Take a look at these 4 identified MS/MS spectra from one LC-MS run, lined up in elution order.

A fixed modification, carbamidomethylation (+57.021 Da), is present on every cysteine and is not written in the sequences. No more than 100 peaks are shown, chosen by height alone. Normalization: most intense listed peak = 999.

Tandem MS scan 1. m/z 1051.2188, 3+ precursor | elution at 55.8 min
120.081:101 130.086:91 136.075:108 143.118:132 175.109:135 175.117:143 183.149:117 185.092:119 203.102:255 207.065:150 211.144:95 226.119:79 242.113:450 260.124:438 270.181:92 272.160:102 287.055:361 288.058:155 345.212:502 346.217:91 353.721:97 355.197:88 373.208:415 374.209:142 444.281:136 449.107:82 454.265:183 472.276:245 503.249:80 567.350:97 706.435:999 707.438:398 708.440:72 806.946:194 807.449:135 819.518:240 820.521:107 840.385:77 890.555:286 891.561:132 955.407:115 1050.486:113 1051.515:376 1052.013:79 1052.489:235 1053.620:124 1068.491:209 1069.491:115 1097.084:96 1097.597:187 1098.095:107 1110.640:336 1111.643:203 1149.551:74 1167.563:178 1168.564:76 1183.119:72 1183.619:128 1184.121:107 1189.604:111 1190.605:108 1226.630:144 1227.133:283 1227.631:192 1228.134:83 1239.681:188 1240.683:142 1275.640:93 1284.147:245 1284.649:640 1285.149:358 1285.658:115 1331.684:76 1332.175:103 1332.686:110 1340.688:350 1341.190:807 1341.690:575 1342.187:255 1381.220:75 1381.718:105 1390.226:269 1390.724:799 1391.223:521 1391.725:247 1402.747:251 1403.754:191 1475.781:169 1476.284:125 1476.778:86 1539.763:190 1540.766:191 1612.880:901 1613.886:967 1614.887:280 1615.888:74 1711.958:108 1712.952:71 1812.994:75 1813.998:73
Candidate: TTGIVLDSGDGVSHTVPIYEGYALPHAILR - 99%
Modifications: none | Precursor mass error: -0.1 ppm | Matched intensity: 72% | Bond coverage: 19 of 29 | Observed mass: 3150.635 Da | Stretches of unproven order: G9-D10, G11-H14, P17-I18, P25-L29
What each peak is:
immonium Y: 136.075
a2: 175.109
y1: 175.117
internal PI-CO: 183.149
b2-H2O: 185.092
b2: 203.102
internal PI: 211.144
b3-H2O: 242.113
b3: 260.124
internal GIV: 270.181
internal TGI: 272.160
a4: 345.212
a4+i: 346.217
y6(2+): 353.721
b4-H2O: 355.197
b4: 373.208
internal PIY: 374.209
a5: 444.281
b5-H2O: 454.265
b5: 472.276
internal PIYE: 503.249
b6-H2O: 567.350
y6: 706.435
y6+i: 707.438
y6+2i: 708.440
y14(2+): 806.946
y14(2+)+i: 807.449
y7: 819.518
y7+i: 820.521
y8: 890.555
y8+i: 891.561
y9: 1053.620
y20(2+): 1097.084
y10: 1110.640
y10+i: 1111.643
y22(2+): 1183.119
y22(2+)+i: 1183.619
y22(2+)+2i: 1184.121
y23(2+): 1226.630
y23(2+)+i: 1227.133
y23(2+)+2i: 1227.631
y23(2+)+3i: 1228.134
y11: 1239.681
y11+i: 1240.683
y24-NH3(2+): 1275.640
y24(2+): 1284.147
y24(2+)+i: 1284.649
y24(2+)+2i: 1285.149
y24(2+)+3i: 1285.658
y26-H2O(2+): 1381.220
y26-H2O(2+)+i: 1381.718
y26(2+): 1390.226
y26(2+)+i: 1390.724
y26(2+)+2i: 1391.223
y26(2+)+3i: 1391.725
y12: 1402.747
y12+i: 1403.754
b16: 1539.763
b16+i: 1540.766
y14: 1612.880
y14+i: 1613.886
y14+2i: 1614.887
y14+3i: 1615.888
y15: 1711.958
y15+i: 1712.952
y16: 1812.994
y16+i: 1813.998

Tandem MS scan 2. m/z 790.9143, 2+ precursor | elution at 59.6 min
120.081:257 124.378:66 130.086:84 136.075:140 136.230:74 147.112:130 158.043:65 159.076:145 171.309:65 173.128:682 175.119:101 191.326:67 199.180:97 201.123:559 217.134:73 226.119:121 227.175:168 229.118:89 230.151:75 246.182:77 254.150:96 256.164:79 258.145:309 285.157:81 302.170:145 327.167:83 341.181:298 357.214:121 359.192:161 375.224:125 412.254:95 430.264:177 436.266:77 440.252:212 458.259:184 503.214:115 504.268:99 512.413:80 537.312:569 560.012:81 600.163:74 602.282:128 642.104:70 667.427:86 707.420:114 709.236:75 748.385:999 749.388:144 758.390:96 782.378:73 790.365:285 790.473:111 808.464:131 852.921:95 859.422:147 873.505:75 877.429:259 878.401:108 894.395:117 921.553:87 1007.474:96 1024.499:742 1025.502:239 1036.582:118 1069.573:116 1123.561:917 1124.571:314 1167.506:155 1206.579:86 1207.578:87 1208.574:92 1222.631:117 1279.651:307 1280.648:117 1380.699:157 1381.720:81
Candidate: SLTGVVFEPFEEVK - 99%
Modifications: none | Precursor mass error: +0.4 ppm | Matched intensity: 65% | Bond coverage: 11 of 13 | Observed mass: 1579.814 Da | Stretches of unproven order: S1-L2, P9-F10
What each peak is:
immonium F: 120.081
y1-NH3: 130.086
y1: 147.112
internal TG: 159.076
a2: 173.128
b2: 201.123
internal EV: 229.118
y2: 246.182
internal GVV: 256.164
internal TGV: 258.145
b3: 302.170
b4-H2O: 341.181
y3-H2O: 357.214
b4: 359.192
y3: 375.224
a5: 430.264
b5-H2O: 440.252
b5: 458.259
internal EPFE: 503.214
y4: 504.268
internal PFEEV: 602.282
y6: 748.385
y6+i: 749.388
y7-H2O: 859.422
y7: 877.429
y8-NH3: 1007.474
y8: 1024.499
y8+i: 1025.502
y9: 1123.561
y9+i: 1124.571
y10: 1222.631
y11: 1279.651
y11+i: 1280.648
y12: 1380.699
Looks chimeric with: LLGNFDLTGIPPAPR [z=2] - y1 175.119, b2 227.175, y5 537.312, y7 707.420, y8 808.464, y9 921.553, y10 1036.582

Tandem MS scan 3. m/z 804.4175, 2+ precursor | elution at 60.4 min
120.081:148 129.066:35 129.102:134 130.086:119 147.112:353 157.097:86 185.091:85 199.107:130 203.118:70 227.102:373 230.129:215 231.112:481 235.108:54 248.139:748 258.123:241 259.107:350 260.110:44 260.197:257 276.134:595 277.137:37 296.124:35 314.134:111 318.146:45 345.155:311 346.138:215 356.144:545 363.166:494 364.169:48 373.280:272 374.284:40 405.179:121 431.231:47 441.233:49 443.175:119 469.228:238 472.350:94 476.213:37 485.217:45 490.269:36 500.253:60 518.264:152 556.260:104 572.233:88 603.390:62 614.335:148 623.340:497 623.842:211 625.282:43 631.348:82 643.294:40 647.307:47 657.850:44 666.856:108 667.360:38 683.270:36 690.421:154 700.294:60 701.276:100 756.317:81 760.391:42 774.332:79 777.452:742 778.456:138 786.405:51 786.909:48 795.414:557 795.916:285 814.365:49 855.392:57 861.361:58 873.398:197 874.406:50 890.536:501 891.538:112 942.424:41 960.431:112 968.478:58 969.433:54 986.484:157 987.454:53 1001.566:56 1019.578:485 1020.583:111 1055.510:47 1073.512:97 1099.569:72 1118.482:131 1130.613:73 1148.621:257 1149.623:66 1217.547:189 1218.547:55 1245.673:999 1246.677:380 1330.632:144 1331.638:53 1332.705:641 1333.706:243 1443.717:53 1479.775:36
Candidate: QFSPEEISSMVLIK - 99%
Modifications: none | Precursor mass error: -4.5 ppm | Matched intensity: 84% | Bond coverage: 13 of 13 | Observed mass: 1606.820 Da | Stretches of unproven order: none
What each peak is:
immonium F: 120.081
y1-H2O: 129.102
y1-NH3: 130.086
y1: 147.112
internal SP-CO: 157.097
internal SP: 185.091
internal PE-CO: 199.107
internal PE: 227.102
internal FS: 235.108
a2: 248.139
b2-H2O: 258.123
b2-NH3: 259.107
b2-NH3+i: 260.110
y2: 260.197
b2: 276.134
b2+i: 277.137
internal SPE-H2O: 296.124
internal SPE: 314.134
internal SMV: 318.146
b3-H2O: 345.155
b3-NH3: 346.138
internal PEE: 356.144
b3: 363.166
b3+i: 364.169
y3: 373.280
y3+i: 374.284
internal SSMV: 405.179
internal SMVL: 431.231
internal SPEE: 443.175
internal PEEI: 469.228
y4: 472.350
internal PEEIS: 556.260
b5-NH3: 572.233
y5: 603.390
y11-H2O(2+): 614.335
y11(2+): 623.340
y11(2+)+i: 623.842
internal PEEISS: 643.294
y12-H2O(2+): 657.850
y12(2+): 666.856
y12(2+)+i: 667.360
y6: 690.421
b6-H2O: 700.294
b6-NH3: 701.276
y7: 777.452
y7+i: 778.456
parent-H2O(2+): 795.414
parent-H2O(2+)+i: 795.916
b7-NH3: 814.365
y8: 890.536
y8+i: 891.538
y9-H2O: 1001.566
y9: 1019.578
y9+i: 1020.583
b10-H2O: 1118.482
y10-H2O: 1130.613
y10: 1148.621
y10+i: 1149.623
b11-H2O: 1217.547
b11-H2O+i: 1218.547
y11: 1245.673
y11+i: 1246.677
b12-H2O: 1330.632
b12-H2O+i: 1331.638
y12: 1332.705
y12+i: 1333.706
b13-H2O: 1443.717
y13: 1479.775

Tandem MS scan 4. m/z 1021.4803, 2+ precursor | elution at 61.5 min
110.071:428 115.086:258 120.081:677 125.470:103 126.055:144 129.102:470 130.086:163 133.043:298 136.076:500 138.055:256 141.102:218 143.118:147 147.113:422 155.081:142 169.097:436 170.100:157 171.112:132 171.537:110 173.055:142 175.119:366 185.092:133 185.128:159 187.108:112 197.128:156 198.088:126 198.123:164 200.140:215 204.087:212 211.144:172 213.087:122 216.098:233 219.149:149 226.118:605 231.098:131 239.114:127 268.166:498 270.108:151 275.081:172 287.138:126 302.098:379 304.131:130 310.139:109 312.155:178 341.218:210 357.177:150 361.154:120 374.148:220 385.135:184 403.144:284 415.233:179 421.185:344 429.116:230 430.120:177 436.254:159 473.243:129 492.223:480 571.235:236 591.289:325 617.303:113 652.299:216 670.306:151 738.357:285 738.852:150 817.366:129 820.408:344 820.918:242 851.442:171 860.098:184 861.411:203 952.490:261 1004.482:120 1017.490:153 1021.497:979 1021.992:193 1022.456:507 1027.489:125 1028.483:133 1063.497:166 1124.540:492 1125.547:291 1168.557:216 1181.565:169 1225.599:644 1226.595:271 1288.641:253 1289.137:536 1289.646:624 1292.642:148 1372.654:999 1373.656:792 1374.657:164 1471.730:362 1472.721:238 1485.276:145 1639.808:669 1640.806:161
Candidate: DGETPAVFTGDTLFVAGCGK - 99%
Modifications: only the fixed ones | Precursor mass error: -0.1 ppm | Matched intensity: 52% | Bond coverage: 14 of 19 | Observed mass: 2040.946 Da | Stretches of unproven order: D1-G2, P5-A6, G10-D11, G17-G19
What each peak is:
immonium F: 120.081
y1-H2O: 129.102
y1-NH3: 130.086
immonium C(cam): 133.043
internal PA-CO: 141.102
internal AV-CO: 143.118
y1: 147.113
internal PA: 169.097
internal AV: 171.112
b2: 173.055
y2-NH3: 187.108
internal ET-H2O: 213.087
internal ET: 231.098
internal PAV: 268.166
internal GCG: 275.081
b3: 302.098
b4-H2O: 385.135
b4: 403.144
internal PAVF: 415.233
y4: 421.185
y5: 492.223
b6: 571.235
y6: 591.289
b7-H2O: 652.299
b7: 670.306
y7: 738.357
b8: 817.366
y16(2+): 820.408
y8: 851.442
y9: 952.490
y11: 1124.540
y11+i: 1125.547
y12: 1225.599
y12+i: 1226.595
y13: 1372.654
y13+i: 1373.656
y13+2i: 1374.657
y14: 1471.730
y14+i: 1472.721
y16: 1639.808
y16+i: 1640.806

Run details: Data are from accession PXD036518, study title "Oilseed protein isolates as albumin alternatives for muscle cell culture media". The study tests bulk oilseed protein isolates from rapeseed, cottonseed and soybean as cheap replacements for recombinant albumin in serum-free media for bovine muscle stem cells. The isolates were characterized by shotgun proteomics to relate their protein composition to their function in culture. The sample: organism: Brassica napus; material: rapeseed protein isolate; extract: alkaline extraction, acid precipitation, soluble at pH 7.2, ultrafiltration 3 kDa. Cleaved with trypsin. Fragment spectra were generated by HCD and measured on Orbitrap Exploris 480.